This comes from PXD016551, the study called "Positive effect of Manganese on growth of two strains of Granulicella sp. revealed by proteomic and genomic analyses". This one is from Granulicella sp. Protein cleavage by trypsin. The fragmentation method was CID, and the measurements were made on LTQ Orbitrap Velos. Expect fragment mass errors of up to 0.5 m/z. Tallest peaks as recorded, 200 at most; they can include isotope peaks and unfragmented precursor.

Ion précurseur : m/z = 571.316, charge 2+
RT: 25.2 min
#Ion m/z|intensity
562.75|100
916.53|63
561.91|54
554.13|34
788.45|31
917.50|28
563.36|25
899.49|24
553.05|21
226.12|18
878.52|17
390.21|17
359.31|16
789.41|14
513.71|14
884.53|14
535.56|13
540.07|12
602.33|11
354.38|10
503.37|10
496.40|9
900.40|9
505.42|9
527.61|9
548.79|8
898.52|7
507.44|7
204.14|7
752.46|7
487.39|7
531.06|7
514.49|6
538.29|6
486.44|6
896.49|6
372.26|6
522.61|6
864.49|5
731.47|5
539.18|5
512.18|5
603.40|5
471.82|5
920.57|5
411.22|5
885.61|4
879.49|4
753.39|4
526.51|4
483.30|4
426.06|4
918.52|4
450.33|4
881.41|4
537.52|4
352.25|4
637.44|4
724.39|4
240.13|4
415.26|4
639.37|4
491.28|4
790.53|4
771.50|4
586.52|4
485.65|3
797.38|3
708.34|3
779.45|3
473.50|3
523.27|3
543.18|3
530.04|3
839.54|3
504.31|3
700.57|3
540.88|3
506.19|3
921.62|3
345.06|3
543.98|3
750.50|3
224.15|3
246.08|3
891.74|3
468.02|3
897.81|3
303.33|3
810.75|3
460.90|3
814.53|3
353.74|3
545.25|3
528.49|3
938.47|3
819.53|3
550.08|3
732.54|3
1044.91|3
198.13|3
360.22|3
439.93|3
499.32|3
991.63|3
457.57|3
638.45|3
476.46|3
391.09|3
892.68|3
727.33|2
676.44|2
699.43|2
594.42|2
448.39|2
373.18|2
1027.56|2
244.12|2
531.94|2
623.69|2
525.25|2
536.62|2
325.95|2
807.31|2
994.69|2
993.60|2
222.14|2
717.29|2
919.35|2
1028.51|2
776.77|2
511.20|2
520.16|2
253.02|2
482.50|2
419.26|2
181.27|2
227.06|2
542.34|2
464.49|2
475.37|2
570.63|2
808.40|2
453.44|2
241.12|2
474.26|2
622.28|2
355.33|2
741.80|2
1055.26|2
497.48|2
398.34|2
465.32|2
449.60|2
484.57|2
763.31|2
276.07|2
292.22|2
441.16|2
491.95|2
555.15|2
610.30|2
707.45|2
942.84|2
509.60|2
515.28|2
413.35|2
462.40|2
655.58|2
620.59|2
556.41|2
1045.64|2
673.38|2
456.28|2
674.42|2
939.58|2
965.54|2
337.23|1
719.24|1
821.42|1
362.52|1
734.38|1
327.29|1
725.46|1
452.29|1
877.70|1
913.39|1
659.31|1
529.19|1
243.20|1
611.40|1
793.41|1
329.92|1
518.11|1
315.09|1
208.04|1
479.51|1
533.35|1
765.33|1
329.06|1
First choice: PQQGEVISVGK
Assignment confidence: confident, 99%
Protein match: Co-chaperonin GroES (groES, A0A4Q0T2Y8)
Protein positions: 37-47
Order not fixed by the main ion series: P1-Q2, S8-V9, G10-K11
Annotation: y2 = 204.14, y4 = 390.21, y5 = 503.37, y6 = 602.33, y7 = 731.47, y8 = 788.45, y9 = 916.53, b2 = 226.12, b3 = 354.38, b4 = 411.22, b6 = 639.37, b7 = 752.46, b9 = 938.47, y4-H2O = 372.26, y9-H2O = 898.52, y9-NH3 = 899.49, y10-NH3 = 1027.56, a2 = 198.13, parent-H2O++ = 562.75, b3 isotope = 355.33, y4 isotope = 391.09, y5 isotope = 504.31, y6 isotope = 603.40, y7 isotope = 732.54, b7 isotope = 753.39, y8 isotope = 789.41, y9-NH3 isotope = 900.40, y9 isotope = 917.50, b9 isotope = 939.58